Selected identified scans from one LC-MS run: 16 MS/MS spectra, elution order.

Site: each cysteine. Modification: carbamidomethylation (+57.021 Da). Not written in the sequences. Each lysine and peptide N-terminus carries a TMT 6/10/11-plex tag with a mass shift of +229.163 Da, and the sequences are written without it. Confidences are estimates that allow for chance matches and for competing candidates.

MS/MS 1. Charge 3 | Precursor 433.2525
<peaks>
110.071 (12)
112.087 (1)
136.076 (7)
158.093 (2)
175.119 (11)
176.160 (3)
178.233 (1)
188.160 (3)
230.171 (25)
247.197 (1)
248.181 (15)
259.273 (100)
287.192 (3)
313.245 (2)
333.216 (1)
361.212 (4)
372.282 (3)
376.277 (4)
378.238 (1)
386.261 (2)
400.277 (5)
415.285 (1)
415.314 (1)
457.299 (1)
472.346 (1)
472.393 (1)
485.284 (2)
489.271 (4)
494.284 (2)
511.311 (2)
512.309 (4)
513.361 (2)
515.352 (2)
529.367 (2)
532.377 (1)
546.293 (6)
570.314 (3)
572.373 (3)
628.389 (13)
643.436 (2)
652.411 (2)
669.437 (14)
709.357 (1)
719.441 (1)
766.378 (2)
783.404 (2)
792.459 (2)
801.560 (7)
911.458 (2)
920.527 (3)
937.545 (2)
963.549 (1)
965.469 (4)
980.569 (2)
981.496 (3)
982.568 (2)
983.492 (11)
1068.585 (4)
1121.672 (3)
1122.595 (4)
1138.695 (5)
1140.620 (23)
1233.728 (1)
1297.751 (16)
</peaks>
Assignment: MQGYGKR (probable)
Monoisotopic mass: 1296.7378 Da; From protein: Probable spore germination lipoprotein YhcN (yhcN, P54598); Position in protein: 157-163; Taxon: Bacillus subtilis
Annotated peaks: 112.087 imm. R-NH3 | 136.076 imm. Y | 158.093 y1-NH3 | 175.119 y1 | 230.171 intact tag | 333.216 a1 | 361.212 b1 | 489.271 b2 | 515.352 y2-NH3 | 532.377 y2 | 546.293 b3 | 572.373 y3-NH3 | 709.357 b4 | 766.378 b5 | 792.459 y5-NH3 | 920.527 y6-NH3 | 937.545 y6 | 1297.751 precursor

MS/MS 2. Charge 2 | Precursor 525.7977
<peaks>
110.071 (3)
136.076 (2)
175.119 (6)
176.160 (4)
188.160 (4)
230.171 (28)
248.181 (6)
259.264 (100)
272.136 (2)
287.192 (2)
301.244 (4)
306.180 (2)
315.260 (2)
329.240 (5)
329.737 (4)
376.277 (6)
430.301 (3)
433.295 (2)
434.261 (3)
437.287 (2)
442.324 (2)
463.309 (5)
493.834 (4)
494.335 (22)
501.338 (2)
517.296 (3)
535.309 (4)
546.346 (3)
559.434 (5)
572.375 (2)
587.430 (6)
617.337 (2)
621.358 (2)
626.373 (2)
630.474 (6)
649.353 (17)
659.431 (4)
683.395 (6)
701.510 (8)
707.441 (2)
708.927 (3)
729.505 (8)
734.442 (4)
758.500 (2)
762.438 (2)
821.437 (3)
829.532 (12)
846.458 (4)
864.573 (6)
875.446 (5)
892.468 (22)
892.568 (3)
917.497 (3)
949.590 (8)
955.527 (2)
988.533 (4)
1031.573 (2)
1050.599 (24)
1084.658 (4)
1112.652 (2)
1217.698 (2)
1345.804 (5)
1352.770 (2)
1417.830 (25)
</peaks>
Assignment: GFTNINR (probable)
Monoisotopic mass: 1049.5821 Da; From protein: Large ribosomal subunit protein uL15 (rplO, P19946); Position in protein: 65-71; Taxon: Bacillus subtilis
Annotated peaks: 175.119 y1 | 230.171 intact tag | 272.136 y2-NH3 | 287.192 b1 | 434.261 b2 | 517.296 b3-H2O | 535.309 b3 | 617.337 y5 | 621.358 a4 | 649.353 b4 | 734.442 a5 | 762.438 b5 | 1050.599 precursor
Further peaks fit a co-eluting peptide: KAAYGYSK (3+, m/z 525.66): 376.277 y1 | 463.309 y2 | 626.373 y3 | 683.395 y4 | 729.505 b3 | 846.458 y5 | 892.568 b4 | 917.497 y6 | 949.590 b5 | 988.533 y7 | 1112.652 b6

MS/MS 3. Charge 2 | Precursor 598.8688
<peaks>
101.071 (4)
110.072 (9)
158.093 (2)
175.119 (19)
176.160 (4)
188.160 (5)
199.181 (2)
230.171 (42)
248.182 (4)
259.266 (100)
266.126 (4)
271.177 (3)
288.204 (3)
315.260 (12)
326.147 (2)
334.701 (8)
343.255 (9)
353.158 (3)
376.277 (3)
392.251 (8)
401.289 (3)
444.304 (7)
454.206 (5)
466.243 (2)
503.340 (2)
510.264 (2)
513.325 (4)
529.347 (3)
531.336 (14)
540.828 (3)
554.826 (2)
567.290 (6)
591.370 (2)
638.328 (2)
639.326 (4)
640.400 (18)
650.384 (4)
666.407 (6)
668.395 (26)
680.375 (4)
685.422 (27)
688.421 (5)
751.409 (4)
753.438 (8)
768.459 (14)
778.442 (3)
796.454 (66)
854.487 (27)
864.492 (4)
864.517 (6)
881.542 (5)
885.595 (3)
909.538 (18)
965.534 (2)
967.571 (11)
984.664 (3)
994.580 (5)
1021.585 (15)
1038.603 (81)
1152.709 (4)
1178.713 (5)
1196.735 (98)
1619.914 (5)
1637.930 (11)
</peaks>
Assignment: ITSHQLIR (secure)
Monoisotopic mass: 1195.7240 Da; From protein: Uncharacterized oxidoreductase YhxC (yhxC, P40397); Position in protein: 139-146; Taxon: Bacillus subtilis
Annotated peaks: 101.071 imm. Q | 110.072 imm. H | 158.093 y1-NH3 | 175.119 y1 | 230.171 intact tag | 271.177 y2-NH3 | 288.204 y2 | 315.260 a1 | 326.147 internal-TSH | 334.701 b4²⁺ | 343.255 b1 | 353.158 internal-SHQ | 401.289 y3 | 444.304 b2 | 454.206 internal-TSHQ | 466.243 internal-SHQL | 503.340 a3 | 513.325 b3-H2O | 529.347 y4 | 531.336 b3 | 640.400 a4 | 650.384 b4-H2O | 666.407 y5 | 668.395 b4 | 753.438 y6 | 768.459 a5 | 778.442 b5-H2O | 796.454 b5 | 854.487 y7 | 881.542 a6 | 909.538 b6 | 1196.735 precursor

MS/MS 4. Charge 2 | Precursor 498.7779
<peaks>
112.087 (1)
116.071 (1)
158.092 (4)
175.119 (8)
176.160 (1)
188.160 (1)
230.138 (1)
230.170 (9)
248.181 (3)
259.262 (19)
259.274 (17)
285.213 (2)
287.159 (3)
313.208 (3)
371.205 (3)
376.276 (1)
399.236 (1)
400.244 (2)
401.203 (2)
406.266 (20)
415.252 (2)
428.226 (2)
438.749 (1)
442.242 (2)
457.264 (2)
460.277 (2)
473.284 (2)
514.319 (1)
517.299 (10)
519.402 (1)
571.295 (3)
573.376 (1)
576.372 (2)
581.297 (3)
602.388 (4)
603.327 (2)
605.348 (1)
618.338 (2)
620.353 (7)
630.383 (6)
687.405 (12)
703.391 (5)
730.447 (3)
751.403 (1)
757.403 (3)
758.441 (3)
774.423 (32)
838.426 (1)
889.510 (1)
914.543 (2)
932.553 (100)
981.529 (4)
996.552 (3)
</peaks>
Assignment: M(+15.99)FGIGAR (probable)
Monoisotopic mass: 995.5425 Da; From protein: Cell shape-determining protein MreB (mreB, Q01465); Position in protein: 1-7; Taxon: Bacillus subtilis
Annotated peaks: 112.087 imm. R-NH3 | 158.092 y1-NH3 | 175.119 y1 | 230.170 intact tag | 399.236 y4-NH3 | 460.277 b2-CH4SO | 473.284 y5 | 517.299 b3-CH4SO | 581.297 b3 | 603.327 y6-NH3 | 620.353 y6 | 630.383 b4-CH4SO | 687.405 b5-CH4SO | 751.403 b5 | 758.441 b6-CH4SO | 996.552 precursor

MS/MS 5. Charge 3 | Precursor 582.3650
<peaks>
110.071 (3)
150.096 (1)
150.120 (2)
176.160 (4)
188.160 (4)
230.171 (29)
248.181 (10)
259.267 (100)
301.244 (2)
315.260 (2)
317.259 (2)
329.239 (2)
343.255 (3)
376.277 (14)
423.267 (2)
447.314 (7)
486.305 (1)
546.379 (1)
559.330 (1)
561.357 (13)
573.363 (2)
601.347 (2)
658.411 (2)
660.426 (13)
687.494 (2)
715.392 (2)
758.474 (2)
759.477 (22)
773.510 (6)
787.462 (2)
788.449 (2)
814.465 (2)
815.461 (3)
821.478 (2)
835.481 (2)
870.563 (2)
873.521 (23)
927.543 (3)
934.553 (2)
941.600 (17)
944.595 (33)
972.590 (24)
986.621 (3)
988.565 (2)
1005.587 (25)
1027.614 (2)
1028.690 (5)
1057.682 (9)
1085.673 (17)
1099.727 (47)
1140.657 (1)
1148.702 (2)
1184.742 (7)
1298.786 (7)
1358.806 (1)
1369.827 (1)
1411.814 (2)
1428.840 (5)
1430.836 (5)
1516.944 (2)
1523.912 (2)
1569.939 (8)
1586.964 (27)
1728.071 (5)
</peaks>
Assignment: GKDNVIVNAK (secure)
Monoisotopic mass: 1744.0816 Da; From protein: Uncharacterized protein YwnB (ywnB, P71037); Position in protein: 169-178; Taxon: Bacillus subtilis
Annotated peaks: 230.171 intact tag | 376.277 y1 | 447.314 y2 | 561.357 y3 | 660.426 y4 | 759.477 b3 | 773.510 y5 | 873.521 b4 | 944.595 a5 | 972.590 b5 | 986.621 y7 | 1057.682 a6 | 1085.673 b6 | 1184.742 b7 | 1298.786 b8 | 1369.827 b9

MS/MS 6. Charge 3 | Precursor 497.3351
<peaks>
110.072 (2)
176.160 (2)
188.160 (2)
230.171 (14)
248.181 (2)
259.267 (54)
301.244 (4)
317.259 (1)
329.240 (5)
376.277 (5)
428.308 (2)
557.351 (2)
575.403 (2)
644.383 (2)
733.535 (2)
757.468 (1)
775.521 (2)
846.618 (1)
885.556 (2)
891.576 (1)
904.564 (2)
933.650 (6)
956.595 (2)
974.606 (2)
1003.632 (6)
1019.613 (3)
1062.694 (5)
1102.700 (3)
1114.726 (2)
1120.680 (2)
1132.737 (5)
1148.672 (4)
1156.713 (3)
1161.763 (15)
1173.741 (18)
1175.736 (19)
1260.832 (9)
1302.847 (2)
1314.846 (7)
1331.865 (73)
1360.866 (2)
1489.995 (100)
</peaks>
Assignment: VVESLKK (probable)
Monoisotopic mass: 1488.9848 Da; From protein: Glutamate-1-semialdehyde 2,1-aminomutase (hemL, P30949); Position in protein: 74-80; Taxon: Bacillus subtilis
Annotated peaks: 230.171 intact tag | 301.244 a1 | 329.240 b1 | 376.277 y1 | 428.308 b2 | 557.351 b3 | 644.383 b4 | 733.535 y2 | 757.468 b5 | 846.618 y3 | 933.650 y4 | 1062.694 y5 | 1114.726 b6 | 1161.763 y6 | 1489.995 precursor

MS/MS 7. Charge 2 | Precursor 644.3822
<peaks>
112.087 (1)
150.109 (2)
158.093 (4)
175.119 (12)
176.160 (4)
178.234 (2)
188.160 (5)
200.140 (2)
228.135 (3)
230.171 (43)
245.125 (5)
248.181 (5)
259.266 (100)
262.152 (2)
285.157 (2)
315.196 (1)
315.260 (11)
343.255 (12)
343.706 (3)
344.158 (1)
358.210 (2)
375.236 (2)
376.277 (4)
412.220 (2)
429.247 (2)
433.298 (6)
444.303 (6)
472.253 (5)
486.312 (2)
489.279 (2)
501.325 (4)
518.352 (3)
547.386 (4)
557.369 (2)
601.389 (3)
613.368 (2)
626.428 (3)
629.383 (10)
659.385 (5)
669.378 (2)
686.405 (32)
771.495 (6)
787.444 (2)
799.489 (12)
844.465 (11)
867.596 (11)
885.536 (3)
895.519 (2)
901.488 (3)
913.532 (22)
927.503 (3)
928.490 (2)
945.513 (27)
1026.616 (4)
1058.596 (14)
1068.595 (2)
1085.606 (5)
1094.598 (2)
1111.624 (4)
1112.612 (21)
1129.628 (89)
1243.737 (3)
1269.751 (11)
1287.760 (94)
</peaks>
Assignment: LTGQGINLSR (secure)
Monoisotopic mass: 1286.7509 Da; From protein: GTPase HflX (hflX, P94478); Position in protein: 139-148; Taxon: Bacillus subtilis
Annotated peaks: 112.087 imm. R-NH3 | 158.093 y1-NH3 | 175.119 y1 | 230.171 intact tag | 245.125 y2-NH3 | 262.152 y2 | 285.157 internal-GIN | 315.260 a1 | 343.255 b1 | 344.158 internal-TGQG | 358.210 y3-NH3 | 375.236 y3 | 444.303 b2 | 472.253 y4-NH3 | 489.279 y4 | 501.325 b3 | 601.389 a4 | 629.383 b4 | 659.385 y6 | 669.378 b5-NH3 | 686.405 b5 | 771.495 a6 | 787.444 y7 | 799.489 b6 | 844.465 y8 | 885.536 a7 | 895.519 b7-H2O | 913.532 b7 | 927.503 y9-H2O | 928.490 y9-NH3 | 945.513 y9 | 1026.616 b8 | 1287.760 precursor

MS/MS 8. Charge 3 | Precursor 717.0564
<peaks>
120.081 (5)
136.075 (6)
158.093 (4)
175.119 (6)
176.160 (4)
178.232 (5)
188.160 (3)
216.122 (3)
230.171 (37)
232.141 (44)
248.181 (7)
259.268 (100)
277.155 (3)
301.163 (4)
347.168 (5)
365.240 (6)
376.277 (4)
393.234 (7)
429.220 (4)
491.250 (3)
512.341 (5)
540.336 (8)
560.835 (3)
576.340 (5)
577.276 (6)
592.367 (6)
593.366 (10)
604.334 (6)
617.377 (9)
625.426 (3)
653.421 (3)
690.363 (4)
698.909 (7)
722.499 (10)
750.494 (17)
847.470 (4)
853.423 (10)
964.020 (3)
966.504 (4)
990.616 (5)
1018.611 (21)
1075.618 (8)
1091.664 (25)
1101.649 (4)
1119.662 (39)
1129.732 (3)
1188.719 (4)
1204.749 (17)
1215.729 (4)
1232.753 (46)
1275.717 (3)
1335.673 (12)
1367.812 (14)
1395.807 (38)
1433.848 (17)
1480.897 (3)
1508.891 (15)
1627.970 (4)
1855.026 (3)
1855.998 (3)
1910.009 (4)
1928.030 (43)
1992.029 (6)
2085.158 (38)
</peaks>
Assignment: YKPGNTLYLFM(+15.99)DGR (secure)
Monoisotopic mass: 2148.1443 Da; From protein: Ribosome maturation factor RimM (rimM, O31740); Position in protein: 34-47; Taxon: Bacillus subtilis
Annotated peaks: 120.081 imm. F | 136.075 imm. Y | 158.093 y1-NH3 | 175.119 y1 | 230.171 intact tag | 232.141 y2 | 347.168 y3 | 365.240 a1 | 393.234 b1 | 512.341 internal-KPG | 577.276 y5-CH4SO | 690.363 y6-CH4SO | 722.499 a2 | 750.494 b2 | 853.423 y7-CH4SO | 966.504 y8-CH4SO | 990.616 a5 | 1018.611 b5 | 1091.664 a6 | 1101.649 b6-H2O | 1119.662 b6 | 1204.749 a7 | 1232.753 b7 | 1335.673 y12-CH4SO | 1367.812 a8 | 1395.807 b8 | 1480.897 a9 | 1508.891 b9

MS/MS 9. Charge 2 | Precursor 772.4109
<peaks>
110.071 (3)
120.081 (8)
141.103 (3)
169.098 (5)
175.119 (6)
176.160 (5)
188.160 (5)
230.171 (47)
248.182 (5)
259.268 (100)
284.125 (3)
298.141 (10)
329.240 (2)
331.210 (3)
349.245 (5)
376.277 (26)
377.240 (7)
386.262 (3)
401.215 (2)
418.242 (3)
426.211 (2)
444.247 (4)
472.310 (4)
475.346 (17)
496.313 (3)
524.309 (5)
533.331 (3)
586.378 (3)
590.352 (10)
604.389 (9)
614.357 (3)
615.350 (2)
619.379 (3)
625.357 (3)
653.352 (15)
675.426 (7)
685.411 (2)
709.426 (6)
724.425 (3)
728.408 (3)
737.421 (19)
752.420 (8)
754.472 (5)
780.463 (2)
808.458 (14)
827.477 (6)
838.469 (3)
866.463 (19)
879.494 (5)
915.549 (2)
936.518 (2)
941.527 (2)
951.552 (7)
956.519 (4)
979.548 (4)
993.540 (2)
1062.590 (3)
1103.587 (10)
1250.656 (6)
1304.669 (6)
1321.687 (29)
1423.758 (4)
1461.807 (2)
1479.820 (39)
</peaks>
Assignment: FFEVNIM(+15.99)SGVR (secure)
Monoisotopic mass: 1542.8067 Da; From protein: Uncharacterized oxidoreductase YvaG (yvaG, O32229); Position in protein: 109-119; Taxon: Bacillus subtilis
Annotated peaks: 120.081 imm. F | 175.119 y1 | 230.171 intact tag | 331.210 y3 | 349.245 a1 | 377.240 b1 | 401.215 y4-NH3 | 418.242 y4 | 496.313 a2 | 524.309 b2 | 625.357 a3 | 653.352 b3 | 724.425 a4 | 728.408 y7-CH4SO | 752.420 b4 | 827.477 y8-CH4SO | 838.469 a5 | 866.463 b5 | 951.552 a6 | 956.519 y9-CH4SO | 979.548 b6 | 1062.590 b7-CH4SO | 1103.587 y10-CH4SO

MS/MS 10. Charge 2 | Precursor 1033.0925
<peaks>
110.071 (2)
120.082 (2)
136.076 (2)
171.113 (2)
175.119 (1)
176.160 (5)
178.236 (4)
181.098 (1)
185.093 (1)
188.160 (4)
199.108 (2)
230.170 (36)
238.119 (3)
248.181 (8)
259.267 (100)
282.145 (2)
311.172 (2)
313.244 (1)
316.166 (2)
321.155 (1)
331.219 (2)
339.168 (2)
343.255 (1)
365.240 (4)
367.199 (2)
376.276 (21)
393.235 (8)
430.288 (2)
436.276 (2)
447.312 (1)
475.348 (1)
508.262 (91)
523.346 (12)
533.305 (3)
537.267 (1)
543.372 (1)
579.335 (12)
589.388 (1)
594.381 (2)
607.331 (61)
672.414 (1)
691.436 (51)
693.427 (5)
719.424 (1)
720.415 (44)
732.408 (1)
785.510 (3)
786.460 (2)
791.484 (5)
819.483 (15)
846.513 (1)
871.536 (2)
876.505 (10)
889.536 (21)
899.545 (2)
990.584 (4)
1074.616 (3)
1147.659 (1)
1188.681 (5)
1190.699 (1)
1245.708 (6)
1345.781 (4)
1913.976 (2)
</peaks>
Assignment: TVLENIM(+15.99)YAPVNVK (probable)
Monoisotopic mass: 2064.1695 Da; From protein: Arginine transport ATP-binding protein ArtM (artM, P54537); Position in protein: 93-106; Taxon: Bacillus subtilis
Annotated peaks: 136.076 imm. Y | 230.170 intact tag | 331.219 b1 | 376.276 y1 | 430.288 b2 | 475.348 y2 | 543.372 b3 | 589.388 y3 | 672.414 b4 | 785.510 y5 | 786.460 b5 | 899.545 b6
Further peaks fit a co-eluting peptide: YDVIVGPTTPTPAFK (2+, m/z 1032.59): 508.262 b2 | 523.346 y2 | 594.381 y3 | 607.331 b3 | 691.436 y4 | 720.415 b4 | 819.483 b5 | 876.505 b6 | 889.536 y6 | 990.584 y7 | 1188.681 y9 | 1245.708 y10

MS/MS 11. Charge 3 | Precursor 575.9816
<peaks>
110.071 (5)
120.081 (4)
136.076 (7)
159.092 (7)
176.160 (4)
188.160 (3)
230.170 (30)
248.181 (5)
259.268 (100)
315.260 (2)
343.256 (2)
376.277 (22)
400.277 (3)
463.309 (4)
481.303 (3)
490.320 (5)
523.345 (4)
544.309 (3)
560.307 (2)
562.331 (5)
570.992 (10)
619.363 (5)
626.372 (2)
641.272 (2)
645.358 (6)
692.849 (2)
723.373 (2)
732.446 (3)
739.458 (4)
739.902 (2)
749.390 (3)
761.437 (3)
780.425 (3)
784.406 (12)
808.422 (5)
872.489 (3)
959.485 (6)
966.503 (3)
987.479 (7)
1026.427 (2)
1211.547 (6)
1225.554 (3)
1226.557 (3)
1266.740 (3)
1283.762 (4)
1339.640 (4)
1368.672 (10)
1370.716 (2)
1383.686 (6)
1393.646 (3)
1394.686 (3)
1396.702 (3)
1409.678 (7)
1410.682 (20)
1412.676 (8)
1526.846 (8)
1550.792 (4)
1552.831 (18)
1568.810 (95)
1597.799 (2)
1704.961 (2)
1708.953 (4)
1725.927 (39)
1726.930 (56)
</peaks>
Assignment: WQTYWLENK (probable)
Monoisotopic mass: 1724.9292 Da; From protein: Leucine--tRNA ligase (leuS, P36430); Position in protein: 12-20; Taxon: Bacillus subtilis
Annotated peaks: 136.076 imm. Y | 159.092 imm. W | 230.170 intact tag | 376.277 y1 | 490.320 y2 | 544.309 b2 | 619.363 y3 | 645.358 b3 | 732.446 y4 | 780.425 a4 | 808.422 b4

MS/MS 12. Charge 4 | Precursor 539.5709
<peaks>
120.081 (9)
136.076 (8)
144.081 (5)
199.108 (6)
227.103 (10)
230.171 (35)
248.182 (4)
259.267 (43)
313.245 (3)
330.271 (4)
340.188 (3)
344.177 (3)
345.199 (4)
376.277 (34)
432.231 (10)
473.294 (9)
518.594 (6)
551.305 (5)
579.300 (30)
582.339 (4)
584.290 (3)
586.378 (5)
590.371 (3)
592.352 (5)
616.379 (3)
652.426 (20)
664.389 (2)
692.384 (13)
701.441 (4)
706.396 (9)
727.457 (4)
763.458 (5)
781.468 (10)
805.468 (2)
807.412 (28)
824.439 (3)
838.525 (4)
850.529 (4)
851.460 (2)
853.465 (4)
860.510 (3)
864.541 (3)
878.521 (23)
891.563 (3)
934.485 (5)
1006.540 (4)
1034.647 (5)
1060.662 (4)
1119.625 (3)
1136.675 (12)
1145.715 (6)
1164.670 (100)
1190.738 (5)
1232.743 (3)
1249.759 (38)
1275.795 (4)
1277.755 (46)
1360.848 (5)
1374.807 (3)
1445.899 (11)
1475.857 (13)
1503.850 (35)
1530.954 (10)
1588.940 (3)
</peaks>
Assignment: DSFLDKLPELYK (secure)
Monoisotopic mass: 2154.2545 Da; From protein: Spore coat protein S (cotS, P46914); Position in protein: 331-342; Taxon: Bacillus subtilis
Annotated peaks: 120.081 imm. F | 136.076 imm. Y | 199.108 internal-PE-CO | 227.103 internal-PE | 230.171 intact tag | 340.188 internal-LPE | 345.199 b1 | 376.277 y1 | 432.231 b2 | 473.294 internal-DK | 551.305 a3 | 579.300 b3 | 586.378 internal-LDK | 652.426 y3 | 664.389 a4 | 692.384 b4 | 763.458 y4-H2O | 781.468 y4 | 807.412 b5 | 860.510 y5-H2O | 878.521 y5 | 1136.675 a6 | 1164.670 b6 | 1249.759 a7 | 1277.755 b7 | 1374.807 b8 | 1475.857 a9 | 1503.850 b9

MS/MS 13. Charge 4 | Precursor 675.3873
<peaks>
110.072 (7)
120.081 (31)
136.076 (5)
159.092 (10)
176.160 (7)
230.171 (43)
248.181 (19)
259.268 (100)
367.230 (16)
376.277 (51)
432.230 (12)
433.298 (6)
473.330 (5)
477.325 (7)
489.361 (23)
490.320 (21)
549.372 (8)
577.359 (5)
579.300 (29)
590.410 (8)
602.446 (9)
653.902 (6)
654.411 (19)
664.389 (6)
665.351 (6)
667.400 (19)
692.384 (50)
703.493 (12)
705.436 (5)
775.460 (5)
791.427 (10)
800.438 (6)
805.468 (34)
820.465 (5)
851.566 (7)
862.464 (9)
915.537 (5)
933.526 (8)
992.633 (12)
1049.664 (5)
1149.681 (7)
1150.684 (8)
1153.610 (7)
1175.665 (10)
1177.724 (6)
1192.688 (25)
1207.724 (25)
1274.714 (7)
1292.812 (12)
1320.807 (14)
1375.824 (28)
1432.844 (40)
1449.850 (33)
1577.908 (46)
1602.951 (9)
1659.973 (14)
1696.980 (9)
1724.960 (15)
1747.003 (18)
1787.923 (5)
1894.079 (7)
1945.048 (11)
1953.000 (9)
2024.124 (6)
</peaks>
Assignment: SDFIIFSGGLGPTKDDLTK (secure)
Monoisotopic mass: 2697.5198 Da; From protein: Putative competence-damage inducible protein (cinA, P46323); Position in protein: 64-82; Taxon: Bacillus subtilis
Annotated peaks: 120.081 imm. F | 230.171 intact tag | 376.277 y1 | 432.230 b2 | 477.325 y2 | 579.300 b3 | 590.410 y3 | 664.389 a4 | 692.384 b4 | 705.436 y4 | 805.468 b5 | 820.465 y5 | 1153.610 b9 | 1177.724 y6 | 1375.824 y8 | 1432.844 y9 | 1602.951 y11 | 1659.973 y12 | 1747.003 y13 | 1894.079 y14

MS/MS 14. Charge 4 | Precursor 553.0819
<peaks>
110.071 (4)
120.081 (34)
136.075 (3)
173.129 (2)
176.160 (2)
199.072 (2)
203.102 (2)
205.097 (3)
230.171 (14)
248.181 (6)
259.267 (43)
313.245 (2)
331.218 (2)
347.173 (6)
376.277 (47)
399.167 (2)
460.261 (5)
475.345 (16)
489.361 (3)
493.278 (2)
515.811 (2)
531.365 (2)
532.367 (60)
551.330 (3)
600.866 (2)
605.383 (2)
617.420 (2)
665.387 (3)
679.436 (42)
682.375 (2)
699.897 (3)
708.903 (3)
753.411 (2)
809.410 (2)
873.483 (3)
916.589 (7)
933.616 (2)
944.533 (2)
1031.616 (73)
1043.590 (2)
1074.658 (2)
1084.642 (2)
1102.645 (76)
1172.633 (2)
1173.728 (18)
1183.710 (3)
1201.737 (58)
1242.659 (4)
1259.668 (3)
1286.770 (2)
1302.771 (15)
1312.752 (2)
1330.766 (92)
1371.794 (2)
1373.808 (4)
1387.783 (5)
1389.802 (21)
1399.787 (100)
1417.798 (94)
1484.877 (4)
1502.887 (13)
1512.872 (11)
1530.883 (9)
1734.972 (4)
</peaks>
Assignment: TEVKDAVESIFGVK (secure)
Monoisotopic mass: 2208.2974 Da; From protein: Large ribosomal subunit protein uL23 (rplW, P42924); Position in protein: 37-50; Taxon: Bacillus subtilis
Annotated peaks: 120.081 imm. F | 205.097 internal-FG | 230.171 intact tag | 331.218 b1 | 376.277 y1 | 460.261 b2 | 475.345 y2 | 532.367 y3 | 679.436 y4 | 916.589 b4 | 1031.616 b5 | 1074.658 a6 | 1084.642 b6-H2O | 1102.645 b6 | 1183.710 b7-H2O | 1302.771 a8 | 1312.752 b8-H2O | 1330.766 b8 | 1389.802 a9 | 1399.787 b9-H2O | 1417.798 b9 | 1502.887 a10 | 1512.872 b10-H2O | 1530.883 b10 | 1734.972 b12

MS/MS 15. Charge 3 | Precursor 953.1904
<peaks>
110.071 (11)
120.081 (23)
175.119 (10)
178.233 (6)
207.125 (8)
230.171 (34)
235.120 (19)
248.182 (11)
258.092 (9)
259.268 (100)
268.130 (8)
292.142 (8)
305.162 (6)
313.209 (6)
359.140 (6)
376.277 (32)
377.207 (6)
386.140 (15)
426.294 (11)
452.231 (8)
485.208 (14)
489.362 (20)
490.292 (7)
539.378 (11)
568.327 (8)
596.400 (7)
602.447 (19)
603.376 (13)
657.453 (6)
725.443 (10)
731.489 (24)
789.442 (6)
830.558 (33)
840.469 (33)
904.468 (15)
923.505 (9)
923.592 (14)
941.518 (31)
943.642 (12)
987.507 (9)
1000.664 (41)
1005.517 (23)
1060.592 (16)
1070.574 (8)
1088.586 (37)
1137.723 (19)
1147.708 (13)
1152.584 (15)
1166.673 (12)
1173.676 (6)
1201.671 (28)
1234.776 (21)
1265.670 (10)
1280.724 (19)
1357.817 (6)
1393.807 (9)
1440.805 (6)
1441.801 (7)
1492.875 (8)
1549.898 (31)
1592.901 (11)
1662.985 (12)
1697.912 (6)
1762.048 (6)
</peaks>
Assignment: M(+15.99)LLGEDTFLPCTPHGIVELLK (secure)
Monoisotopic mass: 2856.5535 Da; From protein: Bifunctional protein FolD (folD, P54382); Position in protein: 130-150; Taxon: Bacillus subtilis
Annotated peaks: 110.071 imm. H | 120.081 imm. F | 230.171 intact tag | 292.142 internal-PHG | 359.140 internal-PCT | 376.277 y1 | 377.207 b1 | 426.294 b2-CH4SO | 489.362 y2 | 490.292 b2 | 539.378 b3-CH4SO | 596.400 b4-CH4SO | 602.447 y3 | 603.376 b3 | 725.443 b5-CH4SO | 731.489 y4 | 789.442 b5 | 830.558 y5 | 840.469 b6-CH4SO | 904.468 b6 | 941.518 b7-CH4SO | 943.642 y6 | 987.507 b7-H2O | 1000.664 y7 | 1005.517 b7 | 1088.586 b8-CH4SO | 1137.723 y8 | 1152.584 b8 | 1201.671 b9-CH4SO | 1234.776 y9 | 1265.670 b9 | 1592.901 y12

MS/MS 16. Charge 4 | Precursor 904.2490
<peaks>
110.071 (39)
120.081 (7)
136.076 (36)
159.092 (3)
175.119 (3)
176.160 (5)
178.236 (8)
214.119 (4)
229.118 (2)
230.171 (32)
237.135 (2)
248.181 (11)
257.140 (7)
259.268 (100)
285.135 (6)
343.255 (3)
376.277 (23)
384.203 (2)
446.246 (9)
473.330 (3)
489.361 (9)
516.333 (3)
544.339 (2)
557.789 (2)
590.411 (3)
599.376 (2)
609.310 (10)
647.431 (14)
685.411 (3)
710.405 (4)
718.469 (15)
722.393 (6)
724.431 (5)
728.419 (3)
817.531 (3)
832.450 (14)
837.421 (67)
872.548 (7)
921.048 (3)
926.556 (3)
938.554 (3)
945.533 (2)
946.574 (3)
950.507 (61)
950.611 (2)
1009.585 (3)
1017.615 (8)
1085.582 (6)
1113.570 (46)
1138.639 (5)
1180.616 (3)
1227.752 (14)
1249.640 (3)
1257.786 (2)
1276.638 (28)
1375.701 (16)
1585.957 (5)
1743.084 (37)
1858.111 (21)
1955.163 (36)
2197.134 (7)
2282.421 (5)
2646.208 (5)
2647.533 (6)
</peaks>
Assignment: TDYIDLYYVHFPDGKTPLAEVAGTLK (secure)
Monoisotopic mass: 3612.9688 Da; From protein: Uncharacterized oxidoreductase YccK (yccK, P46905); Position in protein: 118-143; Taxon: Bacillus subtilis
Annotated peaks: 110.071 imm. H | 120.081 imm. F | 136.076 imm. Y | 229.118 internal-ID | 230.171 intact tag | 237.135 internal-VH | 257.140 internal-HF-CO | 285.135 internal-HF | 376.277 y1 | 384.203 internal-VHF | 446.246 b2 | 489.361 y2 | 516.333 internal-GKT | 590.411 y3 | 609.310 b3 | 647.431 y4 | 718.469 y5 | 722.393 b4 | 728.419 internal-PDGKT | 817.531 y6 | 837.421 b5 | 921.048 y14-NH3²⁺ | 946.574 y7 | 950.507 b6 | 1017.615 y8 | 1085.582 a7 | 1113.570 b7 | 1227.752 y10 | 1276.638 b8 | 1375.701 b9 | 1743.084 y13 | 1858.111 y14 | 1955.163 y15

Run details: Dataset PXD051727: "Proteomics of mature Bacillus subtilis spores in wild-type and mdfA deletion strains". The specimen is from Bacillus subtilis PY79. Sample conditions: strain: PY79; material: mature spores; extract: high pH reversed-phase peptide fraction; fraction: 6. enzyme=trypsin. Instrument for these spectra: Orbitrap Fusion.